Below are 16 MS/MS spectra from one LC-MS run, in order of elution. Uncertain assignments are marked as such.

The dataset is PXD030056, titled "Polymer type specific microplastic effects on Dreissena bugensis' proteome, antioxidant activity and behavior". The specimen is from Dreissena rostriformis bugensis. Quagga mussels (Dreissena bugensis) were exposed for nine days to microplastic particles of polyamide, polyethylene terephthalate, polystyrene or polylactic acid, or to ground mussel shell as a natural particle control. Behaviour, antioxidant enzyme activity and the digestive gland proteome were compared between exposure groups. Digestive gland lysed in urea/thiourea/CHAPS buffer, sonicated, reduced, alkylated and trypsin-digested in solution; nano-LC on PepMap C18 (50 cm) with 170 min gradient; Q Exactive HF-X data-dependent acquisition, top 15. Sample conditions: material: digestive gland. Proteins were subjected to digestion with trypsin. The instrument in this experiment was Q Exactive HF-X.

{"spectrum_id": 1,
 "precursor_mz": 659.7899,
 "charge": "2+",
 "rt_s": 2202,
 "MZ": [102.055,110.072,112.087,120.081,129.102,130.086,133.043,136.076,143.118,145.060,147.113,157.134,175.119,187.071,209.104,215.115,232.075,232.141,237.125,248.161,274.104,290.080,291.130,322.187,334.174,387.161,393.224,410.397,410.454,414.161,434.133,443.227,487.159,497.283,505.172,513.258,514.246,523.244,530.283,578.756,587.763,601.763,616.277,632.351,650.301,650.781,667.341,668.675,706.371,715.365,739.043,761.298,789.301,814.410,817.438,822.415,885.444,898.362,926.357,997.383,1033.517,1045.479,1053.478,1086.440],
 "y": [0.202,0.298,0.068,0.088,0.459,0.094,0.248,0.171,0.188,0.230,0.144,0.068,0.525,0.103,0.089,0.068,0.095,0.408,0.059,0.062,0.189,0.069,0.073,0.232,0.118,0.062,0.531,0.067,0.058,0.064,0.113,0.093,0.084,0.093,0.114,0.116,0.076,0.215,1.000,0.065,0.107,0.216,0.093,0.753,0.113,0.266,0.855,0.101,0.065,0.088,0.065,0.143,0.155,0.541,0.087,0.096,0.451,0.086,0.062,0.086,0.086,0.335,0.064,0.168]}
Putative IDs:
1) SGEC(+57.02)AFHHAFR | 0.99
Chemical formula: C57H79N19O16S
Mass error: -1.5 ppm
From protein: Aldose 1-epimerase (DPMN_086920, A0A9D4KT75)
Position in protein: 244-254
Peptide ends: one end was not made by the enzyme
Labelled peaks:
102.06: E immonium
110.07: H immonium
112.09: R-17 immonium
120.08: F immonium
133.04: C(cam) immonium
145.06: b2
175.12: y1
187.07: GE internal
209.10: HA internal
232.08: C(+57.02)A internal
274.10: b3
290.08: EC(+57.02) internal
322.19: y2
334.17: y5^2+
393.22: y3
434.13: b4
443.23: y7^2+
487.16: b5-18
505.17: b5
513.26: y4-17
523.24: y8^2+
530.28: y4
578.76: y9-18^2+
587.76: y9^2+
616.28: y10^2+
650.78: p-18^2+
667.34: y5
761.30: a7
789.30: b7
814.41: y6
885.44: y7
898.36: a8
926.36: b8
1045.48: y8

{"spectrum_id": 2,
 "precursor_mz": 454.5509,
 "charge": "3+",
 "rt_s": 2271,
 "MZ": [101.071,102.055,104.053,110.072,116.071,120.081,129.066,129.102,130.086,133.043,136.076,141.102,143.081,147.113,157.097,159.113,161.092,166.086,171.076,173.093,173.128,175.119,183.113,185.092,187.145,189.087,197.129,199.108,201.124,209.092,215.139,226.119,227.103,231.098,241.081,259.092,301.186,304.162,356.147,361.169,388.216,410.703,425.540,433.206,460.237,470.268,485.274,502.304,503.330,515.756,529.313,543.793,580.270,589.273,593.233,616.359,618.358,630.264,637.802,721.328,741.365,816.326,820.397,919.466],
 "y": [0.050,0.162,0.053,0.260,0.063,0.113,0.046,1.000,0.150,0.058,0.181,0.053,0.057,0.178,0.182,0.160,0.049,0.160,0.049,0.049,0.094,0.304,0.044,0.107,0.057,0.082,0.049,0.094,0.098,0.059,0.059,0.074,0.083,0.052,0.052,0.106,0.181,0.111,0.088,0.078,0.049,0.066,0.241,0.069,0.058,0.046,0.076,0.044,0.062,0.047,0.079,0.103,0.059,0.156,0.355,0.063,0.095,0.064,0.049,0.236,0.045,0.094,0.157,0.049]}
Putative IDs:
1) SPEEVVKC(+57.02)EER | 0.99
Chemical formula: C55H92N16O22S
Mass error: +1.2 ppm
From protein: Eukaryotic translation initiation factor 2 subunit 1 (DPMN_091790, A0A9D4R116)
Position in protein: 10-20
Peptide ends: one end was not made by the enzyme
Labelled peaks:
102.06: E immonium
133.04: C(cam) immonium
157.10: a2
175.12: y1
185.09: b2
304.16: y2
356.15: PEE internal
361.17: y5^2+
410.70: y6^2+
425.54: y10^3+
433.21: y3
460.24: y7^2+
515.76: y8-18^2+
580.27: y9-18^2+
589.27: y9^2+
593.23: y4
637.80: y10^2+
721.33: y5
820.40: y6
919.47: y7

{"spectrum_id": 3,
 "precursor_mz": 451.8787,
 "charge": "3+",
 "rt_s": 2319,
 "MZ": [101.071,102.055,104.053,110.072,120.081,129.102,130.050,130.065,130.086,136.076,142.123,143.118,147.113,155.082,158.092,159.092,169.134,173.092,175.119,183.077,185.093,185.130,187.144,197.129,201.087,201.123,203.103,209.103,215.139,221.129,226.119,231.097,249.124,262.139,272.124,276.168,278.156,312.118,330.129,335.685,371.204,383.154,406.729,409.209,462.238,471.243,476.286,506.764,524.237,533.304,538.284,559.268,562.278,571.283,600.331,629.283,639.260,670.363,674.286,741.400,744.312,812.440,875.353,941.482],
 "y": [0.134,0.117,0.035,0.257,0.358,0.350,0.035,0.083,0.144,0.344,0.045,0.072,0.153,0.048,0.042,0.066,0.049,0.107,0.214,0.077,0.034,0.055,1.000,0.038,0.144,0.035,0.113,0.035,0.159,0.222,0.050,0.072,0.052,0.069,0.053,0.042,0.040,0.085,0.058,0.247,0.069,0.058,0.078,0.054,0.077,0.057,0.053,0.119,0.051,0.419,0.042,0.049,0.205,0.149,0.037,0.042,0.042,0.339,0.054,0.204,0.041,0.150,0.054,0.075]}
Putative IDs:
1) KREWNDDFDK with an M+1 precursor | 0.90
Chemical formula: C59H85N17O20
From protein: SHSP domain-containing protein (DPMN_007994, A0A9D4RWX0)
Position in protein: 36-45
Labelled peaks:
102.06: E immonium
120.08: F immonium
129.10: y1-18
130.09: y1-17
147.11: y1
159.09: W immonium
262.14: y2
409.21: y3
524.24: y4
600.33: b4
639.26: y5

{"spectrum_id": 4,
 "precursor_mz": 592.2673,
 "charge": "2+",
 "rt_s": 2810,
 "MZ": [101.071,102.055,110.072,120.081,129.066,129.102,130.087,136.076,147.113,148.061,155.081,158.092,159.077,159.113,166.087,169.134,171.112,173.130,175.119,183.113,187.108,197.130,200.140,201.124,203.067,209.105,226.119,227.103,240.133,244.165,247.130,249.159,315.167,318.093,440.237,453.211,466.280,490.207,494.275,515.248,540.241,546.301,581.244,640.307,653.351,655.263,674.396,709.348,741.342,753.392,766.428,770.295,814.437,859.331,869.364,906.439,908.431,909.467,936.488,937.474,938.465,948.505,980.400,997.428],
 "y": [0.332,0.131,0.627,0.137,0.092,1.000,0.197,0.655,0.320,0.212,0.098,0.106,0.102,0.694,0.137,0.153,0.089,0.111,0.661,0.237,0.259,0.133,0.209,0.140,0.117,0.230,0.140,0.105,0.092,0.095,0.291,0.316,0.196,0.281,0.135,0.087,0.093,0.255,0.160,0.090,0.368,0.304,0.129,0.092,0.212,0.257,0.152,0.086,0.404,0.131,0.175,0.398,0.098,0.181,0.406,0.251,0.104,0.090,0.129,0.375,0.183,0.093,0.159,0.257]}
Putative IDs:
1) SVQVDDSYDR | 0.99
Chemical formula: C48H74N14O21
Mass error: +4.0 ppm
From protein: Troponin T (DPMN_000689, A0A9D4RQ62)
Position in protein: 225-234
Peptide ends: one end was not made by the enzyme
Labelled peaks:
101.07: Q immonium
136.08: Y immonium
158.09: y1-17
159.11: a2
175.12: y1
187.11: b2
315.17: b3
318.09: DDS internal
453.21: y3
490.21: y8-18^2+
540.24: y4
655.26: y5
770.30: y6
869.36: y7
980.40: y8-17
997.43: y8

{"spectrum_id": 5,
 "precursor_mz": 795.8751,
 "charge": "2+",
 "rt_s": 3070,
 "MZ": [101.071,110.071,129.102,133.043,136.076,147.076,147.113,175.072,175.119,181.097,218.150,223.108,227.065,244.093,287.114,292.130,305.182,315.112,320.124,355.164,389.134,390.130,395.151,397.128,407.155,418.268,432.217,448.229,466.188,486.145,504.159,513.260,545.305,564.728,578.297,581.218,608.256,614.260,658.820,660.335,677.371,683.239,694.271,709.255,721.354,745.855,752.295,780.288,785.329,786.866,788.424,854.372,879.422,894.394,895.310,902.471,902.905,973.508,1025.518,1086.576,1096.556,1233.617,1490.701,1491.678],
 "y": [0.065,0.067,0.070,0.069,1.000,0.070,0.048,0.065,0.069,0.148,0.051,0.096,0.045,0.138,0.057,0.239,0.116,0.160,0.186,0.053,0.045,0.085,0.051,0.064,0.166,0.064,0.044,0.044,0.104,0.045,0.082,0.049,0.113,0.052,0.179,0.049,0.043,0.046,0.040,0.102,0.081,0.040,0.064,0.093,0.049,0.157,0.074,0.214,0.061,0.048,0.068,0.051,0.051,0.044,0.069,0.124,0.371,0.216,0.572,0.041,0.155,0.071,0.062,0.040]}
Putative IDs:
1) TGDDDLANKDLAGER with an M+1 precursor | 0.90
Chemical formula: C63H104N20O28
From protein: Cytoplasmic dynein 1 intermediate chain 2 (DPMN_031507, A0A9D4RI41)
Position in protein: 97-111
Labelled peaks:
175.12: y1
389.13: b4
432.22: y4
486.15: b5-18
504.16: b5
545.31: y5
658.82: y12^2+
660.34: y6
786.87: p-17^2+
788.42: y7
902.47: y8
973.51: y9
1086.58: y10

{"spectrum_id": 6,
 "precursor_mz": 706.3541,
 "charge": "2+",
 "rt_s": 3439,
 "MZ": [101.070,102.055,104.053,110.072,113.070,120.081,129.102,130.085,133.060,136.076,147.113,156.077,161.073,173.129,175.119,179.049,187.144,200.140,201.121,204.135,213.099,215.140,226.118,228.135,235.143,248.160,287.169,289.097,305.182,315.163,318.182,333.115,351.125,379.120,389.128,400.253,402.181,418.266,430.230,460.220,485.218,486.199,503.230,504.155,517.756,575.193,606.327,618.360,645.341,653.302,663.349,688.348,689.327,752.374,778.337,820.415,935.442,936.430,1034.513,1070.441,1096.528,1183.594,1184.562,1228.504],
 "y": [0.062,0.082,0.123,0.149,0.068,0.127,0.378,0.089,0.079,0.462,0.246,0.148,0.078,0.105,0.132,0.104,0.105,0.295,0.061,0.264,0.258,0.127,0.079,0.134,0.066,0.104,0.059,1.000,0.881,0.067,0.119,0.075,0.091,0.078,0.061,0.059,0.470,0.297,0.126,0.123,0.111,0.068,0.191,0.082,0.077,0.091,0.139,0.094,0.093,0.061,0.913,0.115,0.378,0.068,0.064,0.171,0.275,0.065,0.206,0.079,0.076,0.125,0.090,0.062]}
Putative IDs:
1) NLSSEKVEETFK with an M+1 precursor | 0.50
Labelled peaks:
102.06: E immonium
120.08: F immonium
129.10: y1-18
130.09: y1-17
147.11: y1
200.14: a2
228.14: b2
287.17: a3
315.16: b3
653.30: y5
752.37: y6
1183.59: y10

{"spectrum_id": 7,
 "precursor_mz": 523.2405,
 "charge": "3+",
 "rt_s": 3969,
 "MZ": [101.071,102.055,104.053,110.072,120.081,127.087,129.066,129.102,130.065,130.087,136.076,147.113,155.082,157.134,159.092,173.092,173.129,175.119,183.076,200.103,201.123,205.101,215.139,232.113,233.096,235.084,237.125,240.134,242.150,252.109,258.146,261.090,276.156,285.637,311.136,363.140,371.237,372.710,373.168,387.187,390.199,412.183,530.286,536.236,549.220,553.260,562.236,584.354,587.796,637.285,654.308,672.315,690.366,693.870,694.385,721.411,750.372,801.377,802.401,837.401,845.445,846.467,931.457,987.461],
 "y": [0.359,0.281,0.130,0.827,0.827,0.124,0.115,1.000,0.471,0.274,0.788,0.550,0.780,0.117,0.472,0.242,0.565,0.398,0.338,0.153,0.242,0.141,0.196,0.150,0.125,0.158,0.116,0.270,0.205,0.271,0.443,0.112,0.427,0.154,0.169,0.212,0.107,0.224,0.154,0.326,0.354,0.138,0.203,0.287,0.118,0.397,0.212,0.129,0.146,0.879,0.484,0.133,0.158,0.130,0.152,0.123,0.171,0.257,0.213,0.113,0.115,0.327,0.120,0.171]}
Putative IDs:
1) EKGDWNSLTMEEK with an M+1 precursor | 0.90
2) EKGDWN(+0.98)SLTMEEK | 0.05
Chemical formula: C66H103N17O25S
From protein: Cytochrome c oxidase subunit 4 (DPMN_175870, A0A9D4E7E2)
Position in protein: 103-115
Labelled peaks, taking the likeliest candidate:
102.06: a1
104.05: M immonium
129.10: y1-18
130.09: y1-17
147.11: y1
159.09: W immonium
240.13: b2-18
258.15: b2
276.16: y2
387.19: y3-18
412.18: b4-18
536.24: y4
637.29: y5
750.37: y6
837.40: y7

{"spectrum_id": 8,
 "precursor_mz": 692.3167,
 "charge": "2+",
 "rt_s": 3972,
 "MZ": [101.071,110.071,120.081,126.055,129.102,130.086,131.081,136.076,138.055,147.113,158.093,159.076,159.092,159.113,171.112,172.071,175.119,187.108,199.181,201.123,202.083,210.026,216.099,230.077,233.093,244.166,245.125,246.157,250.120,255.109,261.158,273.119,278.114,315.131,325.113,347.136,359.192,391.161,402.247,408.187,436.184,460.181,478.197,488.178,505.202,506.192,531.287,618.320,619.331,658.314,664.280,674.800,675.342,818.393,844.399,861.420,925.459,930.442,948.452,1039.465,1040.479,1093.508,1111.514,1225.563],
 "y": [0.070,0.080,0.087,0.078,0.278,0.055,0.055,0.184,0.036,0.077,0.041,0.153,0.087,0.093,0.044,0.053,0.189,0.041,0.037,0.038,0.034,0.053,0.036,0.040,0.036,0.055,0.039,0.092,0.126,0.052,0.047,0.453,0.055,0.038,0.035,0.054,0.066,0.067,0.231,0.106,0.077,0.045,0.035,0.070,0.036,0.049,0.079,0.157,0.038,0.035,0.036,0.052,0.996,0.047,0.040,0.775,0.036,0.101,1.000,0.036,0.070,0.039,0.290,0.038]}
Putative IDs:
1) TGNYSWGSEGVAR | 0.99
Chemical formula: C59H86N18O21
Mass error: -1.9 ppm
Peptide ends: one end was not made by the enzyme
Labelled peaks:
131.08: a2
136.08: Y immonium
158.09: y1-17
159.08: b2
159.09: W immonium
171.11: VA internal
172.07: GN internal
175.12: y1
245.13: a3
246.16: y2
250.12: NY-28 internal
255.11: b3-18
273.12: b3
278.11: NY internal
402.25: y4
408.19: a4
436.18: b4
460.18: WGSE internal
505.20: b5-18
506.19: b5-17
531.29: y5
618.32: y6
658.31: y7-17
675.34: y7
844.40: y8-17
861.42: y8
930.44: y9-18
948.45: y9
1093.51: y10-18
1111.51: y10
1225.56: y11

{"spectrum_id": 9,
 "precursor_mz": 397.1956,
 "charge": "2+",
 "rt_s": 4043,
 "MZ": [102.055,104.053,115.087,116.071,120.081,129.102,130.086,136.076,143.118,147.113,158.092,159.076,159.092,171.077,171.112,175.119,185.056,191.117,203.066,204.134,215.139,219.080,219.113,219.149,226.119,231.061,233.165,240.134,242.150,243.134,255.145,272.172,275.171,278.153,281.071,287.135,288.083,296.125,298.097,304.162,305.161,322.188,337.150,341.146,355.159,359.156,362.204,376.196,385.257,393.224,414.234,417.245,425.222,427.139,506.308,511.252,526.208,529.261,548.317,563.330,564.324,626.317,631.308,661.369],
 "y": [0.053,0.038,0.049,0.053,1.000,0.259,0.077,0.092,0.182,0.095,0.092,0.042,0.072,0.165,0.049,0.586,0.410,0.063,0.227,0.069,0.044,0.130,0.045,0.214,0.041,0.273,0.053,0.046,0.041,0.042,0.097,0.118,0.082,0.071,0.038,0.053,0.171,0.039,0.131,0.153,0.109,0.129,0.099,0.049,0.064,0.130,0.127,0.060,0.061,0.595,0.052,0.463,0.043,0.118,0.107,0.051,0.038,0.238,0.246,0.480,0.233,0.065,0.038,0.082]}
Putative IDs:
1) DDGLAFR | 0.98
Chemical formula: C34H52N10O12
Mass error: +0.0 ppm
From protein: Thioredoxin peroxidase (DPMN_083120, A0A9D4BHY5)
Position in protein: 121-127
Peptide ends: one end was not made by the enzyme
Labelled peaks:
120.08: F immonium
143.12: GL-28 internal
158.09: y1-17
171.11: GL internal
175.12: y1
191.12: AF-28 internal
203.07: a2
219.11: AF internal
231.06: b2
242.15: GLA internal
288.08: b3
305.16: y2-17
322.19: y2
376.20: y3-17
393.22: y3
506.31: y4
563.33: y5

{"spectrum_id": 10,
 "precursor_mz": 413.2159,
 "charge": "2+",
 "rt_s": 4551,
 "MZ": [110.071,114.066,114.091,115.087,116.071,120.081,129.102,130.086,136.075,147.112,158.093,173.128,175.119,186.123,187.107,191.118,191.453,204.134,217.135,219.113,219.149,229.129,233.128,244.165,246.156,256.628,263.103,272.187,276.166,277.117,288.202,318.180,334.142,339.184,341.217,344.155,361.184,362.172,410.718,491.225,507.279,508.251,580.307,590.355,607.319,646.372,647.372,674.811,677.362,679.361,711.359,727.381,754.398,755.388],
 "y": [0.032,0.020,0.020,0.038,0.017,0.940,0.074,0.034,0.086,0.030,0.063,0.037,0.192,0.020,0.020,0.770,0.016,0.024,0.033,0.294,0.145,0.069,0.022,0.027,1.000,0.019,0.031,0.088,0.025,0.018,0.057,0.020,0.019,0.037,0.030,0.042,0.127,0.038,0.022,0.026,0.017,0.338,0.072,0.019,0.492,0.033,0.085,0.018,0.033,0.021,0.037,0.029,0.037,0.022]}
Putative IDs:
1) AFVFDAR | 0.99
Chemical formula: C39H56N10O10
Mass error: -1.0 ppm
Peptide ends: one end was not made by the enzyme
Labelled peaks:
120.08: F immonium
158.09: y1-17
175.12: y1
191.12: a2
219.11: b2
229.13: y2-17
246.16: y2
263.10: FD internal
318.18: b3
334.14: FDA internal
344.16: y3-17
361.18: y3
362.17: VFD internal
491.23: y4-17
508.25: y4
607.32: y5

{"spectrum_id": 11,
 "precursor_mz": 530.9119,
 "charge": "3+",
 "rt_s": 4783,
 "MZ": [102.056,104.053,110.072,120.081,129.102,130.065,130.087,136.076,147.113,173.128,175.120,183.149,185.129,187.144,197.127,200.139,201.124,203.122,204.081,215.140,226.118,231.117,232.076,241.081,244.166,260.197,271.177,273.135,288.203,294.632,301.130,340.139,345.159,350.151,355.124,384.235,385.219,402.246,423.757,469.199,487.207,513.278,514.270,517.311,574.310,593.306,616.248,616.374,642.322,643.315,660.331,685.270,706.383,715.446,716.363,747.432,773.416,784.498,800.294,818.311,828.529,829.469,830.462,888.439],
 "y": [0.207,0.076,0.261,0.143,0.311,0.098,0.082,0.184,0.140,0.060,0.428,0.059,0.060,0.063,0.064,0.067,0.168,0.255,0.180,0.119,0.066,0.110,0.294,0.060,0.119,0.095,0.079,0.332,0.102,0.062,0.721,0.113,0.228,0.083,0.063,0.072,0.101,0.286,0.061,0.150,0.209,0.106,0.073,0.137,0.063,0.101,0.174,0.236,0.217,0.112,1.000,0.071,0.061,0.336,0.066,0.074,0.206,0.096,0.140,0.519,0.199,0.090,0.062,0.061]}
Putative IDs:
1) HYWT(+27.99)SDIEENIR | 0.70
2) HYWTS(+27.99)DIEENIR | 0.20
From protein: phosphoenolpyruvate carboxykinase (GTP) (DPMN_174514, A0A9D4E6I1)
Position in protein: 604-615
Labelled peaks, taking the likeliest candidate:
102.06: E immonium
110.07: H immonium
136.08: Y immonium
175.12: y1
271.18: y2-17
273.14: a2
288.20: y2
301.13: b2
350.15: YW internal
384.24: y3-18
385.22: y3-17
402.25: y3
469.20: b3-18
487.21: b3
513.28: y4-18
616.25: b4
642.32: y5-18
660.33: y5
685.27: b5-18
773.42: y6
800.29: b6-18
818.31: b6
888.44: y7

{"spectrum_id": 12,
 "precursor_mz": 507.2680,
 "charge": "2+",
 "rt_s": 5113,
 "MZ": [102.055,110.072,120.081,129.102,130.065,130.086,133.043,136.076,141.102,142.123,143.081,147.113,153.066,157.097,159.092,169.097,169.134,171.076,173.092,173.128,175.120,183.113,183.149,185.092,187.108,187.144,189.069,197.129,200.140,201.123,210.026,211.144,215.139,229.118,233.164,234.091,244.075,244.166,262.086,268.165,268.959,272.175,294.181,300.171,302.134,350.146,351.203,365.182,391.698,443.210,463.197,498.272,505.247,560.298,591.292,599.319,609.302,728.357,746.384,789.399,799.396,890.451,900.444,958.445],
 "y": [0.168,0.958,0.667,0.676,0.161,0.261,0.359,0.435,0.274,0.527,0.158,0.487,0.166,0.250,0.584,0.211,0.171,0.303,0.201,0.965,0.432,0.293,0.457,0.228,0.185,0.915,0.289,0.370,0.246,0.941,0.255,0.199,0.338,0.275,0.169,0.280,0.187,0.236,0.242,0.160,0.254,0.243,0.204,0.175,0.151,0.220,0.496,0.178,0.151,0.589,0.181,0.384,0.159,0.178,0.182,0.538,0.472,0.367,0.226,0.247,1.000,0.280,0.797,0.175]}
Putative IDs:
1) LTAETFGFK | 0.99
Chemical formula: C48H72N10O14
Mass error: -1.5 ppm
From protein: Fascin (DPMN_023724, A0A9D4LMM8)
Position in protein: 28-36
Peptide ends: one end was not made by the enzyme
Labelled peaks:
102.06: E immonium
120.08: F immonium
129.10: y1-18
130.09: y1-17
147.11: y1
187.14: a2
197.13: b2-18
215.14: b2
268.17: b3-18
294.18: y2
302.13: TAE internal
351.20: y3
498.27: y4
599.32: y5
728.36: y6
799.40: y7
900.44: y8

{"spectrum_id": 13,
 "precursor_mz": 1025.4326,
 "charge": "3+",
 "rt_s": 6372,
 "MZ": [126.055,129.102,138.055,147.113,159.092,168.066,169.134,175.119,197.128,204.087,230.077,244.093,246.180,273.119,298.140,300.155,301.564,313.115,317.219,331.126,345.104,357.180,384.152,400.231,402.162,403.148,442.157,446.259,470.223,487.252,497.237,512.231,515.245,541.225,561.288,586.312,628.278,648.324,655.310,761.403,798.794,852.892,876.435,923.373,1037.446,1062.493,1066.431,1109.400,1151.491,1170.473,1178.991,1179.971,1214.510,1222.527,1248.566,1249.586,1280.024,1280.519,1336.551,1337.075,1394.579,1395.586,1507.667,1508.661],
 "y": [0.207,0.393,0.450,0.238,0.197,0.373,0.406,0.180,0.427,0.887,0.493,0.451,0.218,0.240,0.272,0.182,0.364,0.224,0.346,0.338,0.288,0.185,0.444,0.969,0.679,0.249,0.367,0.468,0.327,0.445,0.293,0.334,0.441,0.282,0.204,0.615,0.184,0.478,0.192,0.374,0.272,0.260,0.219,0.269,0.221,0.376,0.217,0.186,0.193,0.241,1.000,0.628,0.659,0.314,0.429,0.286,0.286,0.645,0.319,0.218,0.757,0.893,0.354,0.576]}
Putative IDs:
1) ASGGEIMAP(+15.99)EAVYDSDDDWGEDVSDEAVK with an M+1 precursor | 0.55
2) ASGGEIMAPEAVYDSDDDW(+15.99)GEDVSDEAVK with an M+1 precursor | 0.35
From protein: Eukaryotic translation initiation factor 5 (DPMN_096265, A0A9D4L8E5)
Position in protein: 201-229
Labelled peaks, taking the likeliest candidate:
129.10: y1-18
147.11: y1
159.09: W immonium
244.09: GGE internal
246.18: y2
273.12: b4
300.16: GEI internal
317.22: y3
331.13: SGGE internal
384.15: b5-18
402.16: b5
403.15: SDEA internal
446.26: y4
487.25: a6
497.24: b6-18
515.25: b6
561.29: y5
628.28: b7-18
648.32: y6
1170.47: y21-17^2+
1178.99: y21^2+
1214.51: y22^2+
1280.02: y23^2+
1280.52: y23^2+ isotope
1336.55: y24^2+

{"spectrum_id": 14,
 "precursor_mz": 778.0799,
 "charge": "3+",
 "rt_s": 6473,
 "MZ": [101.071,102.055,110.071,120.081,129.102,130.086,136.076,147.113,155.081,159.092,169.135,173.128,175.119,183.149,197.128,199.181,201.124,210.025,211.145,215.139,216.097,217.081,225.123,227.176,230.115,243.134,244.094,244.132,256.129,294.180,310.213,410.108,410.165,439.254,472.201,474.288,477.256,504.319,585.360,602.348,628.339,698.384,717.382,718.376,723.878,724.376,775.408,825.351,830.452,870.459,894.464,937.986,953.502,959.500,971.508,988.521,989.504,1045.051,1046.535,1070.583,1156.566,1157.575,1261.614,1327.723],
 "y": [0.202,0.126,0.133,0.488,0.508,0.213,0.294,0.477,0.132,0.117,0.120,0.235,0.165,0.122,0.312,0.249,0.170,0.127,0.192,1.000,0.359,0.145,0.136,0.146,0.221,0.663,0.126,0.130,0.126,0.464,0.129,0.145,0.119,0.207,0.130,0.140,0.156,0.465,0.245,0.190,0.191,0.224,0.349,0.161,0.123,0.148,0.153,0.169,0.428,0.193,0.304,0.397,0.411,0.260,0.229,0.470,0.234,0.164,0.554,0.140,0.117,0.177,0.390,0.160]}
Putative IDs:
1) DKGGLNLTATVSQSELDQDLVK with an M+1 precursor | 0.90
Chemical formula: C98H167N27O38
From protein: Uncharacterized protein (DPMN_015399, A0A9D4NAZ4)
Position in protein: 184-205
Labelled peaks:
101.07: Q immonium
102.06: E immonium
129.10: y1-18
130.09: y1-17
147.11: y1
244.13: b2
472.20: LDQD internal
474.29: y4
477.26: b10-18^2+
602.35: y5
698.38: b7
717.38: y6
830.45: y7
870.46: b9
953.50: b10-18
959.50: y8
971.51: b10
1046.54: y9
1070.58: b11
1156.57: y10-18
1157.58: y10-17
1261.61: y11

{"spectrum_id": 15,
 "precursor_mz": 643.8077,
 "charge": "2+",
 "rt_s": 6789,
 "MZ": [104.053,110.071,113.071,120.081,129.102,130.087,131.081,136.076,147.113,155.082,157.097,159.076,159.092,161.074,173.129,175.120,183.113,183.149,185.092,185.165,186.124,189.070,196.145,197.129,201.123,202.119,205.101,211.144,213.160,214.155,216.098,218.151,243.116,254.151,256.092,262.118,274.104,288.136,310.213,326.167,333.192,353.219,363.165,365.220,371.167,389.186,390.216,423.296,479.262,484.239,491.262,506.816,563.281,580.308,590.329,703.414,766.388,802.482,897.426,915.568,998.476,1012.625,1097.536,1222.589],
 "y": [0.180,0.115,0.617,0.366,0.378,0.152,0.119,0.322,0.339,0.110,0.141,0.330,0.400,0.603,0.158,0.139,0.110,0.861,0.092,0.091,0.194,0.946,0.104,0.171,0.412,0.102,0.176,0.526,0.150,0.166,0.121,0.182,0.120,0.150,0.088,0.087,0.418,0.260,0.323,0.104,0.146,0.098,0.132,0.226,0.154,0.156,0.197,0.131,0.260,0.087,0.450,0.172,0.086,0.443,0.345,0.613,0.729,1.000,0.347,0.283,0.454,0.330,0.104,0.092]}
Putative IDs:
1) GMVTMWTNFAK with an M+1 precursor | 0.99
Chemical formula: C58H88N14O15S2
Labelled peaks:
104.05: M immonium
120.08: F immonium
129.10: y1-18
130.09: y1-17
147.11: y1
159.09: W immonium
161.07: a2
189.07: b2
201.12: y2-17
218.15: y2
288.14: b3
363.17: TNF internal
365.22: y3
389.19: b4
479.26: y4
563.28: y5-17
580.31: y5
766.39: y6
897.43: y7
998.48: y8
1097.54: y9

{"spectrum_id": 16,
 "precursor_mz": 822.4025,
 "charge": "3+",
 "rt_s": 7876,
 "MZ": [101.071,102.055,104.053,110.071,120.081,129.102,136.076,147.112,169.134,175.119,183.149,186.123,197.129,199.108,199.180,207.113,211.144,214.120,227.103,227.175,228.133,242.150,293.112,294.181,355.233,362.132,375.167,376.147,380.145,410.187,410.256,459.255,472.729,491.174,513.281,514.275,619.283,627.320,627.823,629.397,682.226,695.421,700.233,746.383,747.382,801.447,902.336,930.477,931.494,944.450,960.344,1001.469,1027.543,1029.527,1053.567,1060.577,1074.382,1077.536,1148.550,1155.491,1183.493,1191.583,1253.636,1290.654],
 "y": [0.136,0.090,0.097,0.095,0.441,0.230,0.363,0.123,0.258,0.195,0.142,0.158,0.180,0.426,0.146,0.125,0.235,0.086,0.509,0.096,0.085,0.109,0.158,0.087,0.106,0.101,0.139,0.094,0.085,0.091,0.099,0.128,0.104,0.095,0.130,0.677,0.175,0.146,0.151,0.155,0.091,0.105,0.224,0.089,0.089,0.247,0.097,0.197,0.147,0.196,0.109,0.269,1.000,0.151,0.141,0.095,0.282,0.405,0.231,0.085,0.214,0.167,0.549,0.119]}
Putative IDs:
1) ESYEYTEIPVPEPEGDEVLIR with an M+1 precursor | 0.90
Chemical formula: C110H166N24O40
From protein: Uncharacterized protein (DPMN_032298, A0A9D4M2L6)
Position in protein: 23-43
Labelled peaks:
102.06: a1
136.08: Y immonium
175.12: y1
294.18: PVP internal
362.13: b3-18
380.15: b3
491.17: b4-18
514.28: y9^2+
627.32: y11^2+
627.82: y11^2+ isotope
629.40: y5
801.45: y7
902.34: b7
930.48: y8
1027.54: y9
1253.64: y11